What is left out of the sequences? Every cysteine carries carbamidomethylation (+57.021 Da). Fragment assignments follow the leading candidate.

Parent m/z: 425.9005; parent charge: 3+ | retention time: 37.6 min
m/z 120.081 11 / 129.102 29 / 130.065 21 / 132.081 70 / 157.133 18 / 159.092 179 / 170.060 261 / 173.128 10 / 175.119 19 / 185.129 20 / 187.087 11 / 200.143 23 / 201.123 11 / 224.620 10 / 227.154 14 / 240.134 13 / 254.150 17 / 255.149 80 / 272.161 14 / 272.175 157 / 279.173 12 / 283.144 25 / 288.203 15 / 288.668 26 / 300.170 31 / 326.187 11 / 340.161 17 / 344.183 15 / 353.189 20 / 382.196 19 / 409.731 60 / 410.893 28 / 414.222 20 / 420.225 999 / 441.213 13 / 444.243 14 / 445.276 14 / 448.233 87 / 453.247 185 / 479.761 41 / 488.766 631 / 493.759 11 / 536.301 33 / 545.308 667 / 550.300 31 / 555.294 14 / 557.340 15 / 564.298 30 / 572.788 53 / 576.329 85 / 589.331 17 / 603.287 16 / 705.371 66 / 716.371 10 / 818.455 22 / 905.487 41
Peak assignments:
* 175.119 = y_1
* 288.203 = y_2
* 448.233 = y_3
* 224.620 = y_3(2+)
* 576.329 = y_4
* 288.668 = y_4(2+)
* 705.371 = y_5
* 353.189 = y_5(2+)
* 818.455 = y_6
* 409.731 = y_6(2+)
* 905.487 = y_7
* 453.247 = y_7(2+)
* 488.766 = y_8(2+)
* 545.308 = y_9(2+)
* 300.170 = b_2
* 344.183 = y_5-H2O(2+)
* 444.243 = y_7-H2O(2+)
* 479.761 = y_8-H2O(2+)
* 536.301 = y_9-H2O(2+)
* 272.175 = a_2
* 420.225 = parent-NH3(3+)
* 157.133 = LA-CO internal
* 173.128 = SL-CO internal
* 185.129 = LA internal
* 201.123 = SL internal
* 254.150 = LAS-H2O internal
* 272.161 = LAS internal
* 159.092 = Imm-W
Peptide candidates:
  WLASLEKCLR | confident
Mods: only the fixed ones | Formula: C57H94N16O15S | Calculated mass: 1274.6805 Da | Error: -0.7 ppm | Bonds covered: 9 of 9

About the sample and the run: Fragmentation used: HCD. These are synthetic peptides, not a digest.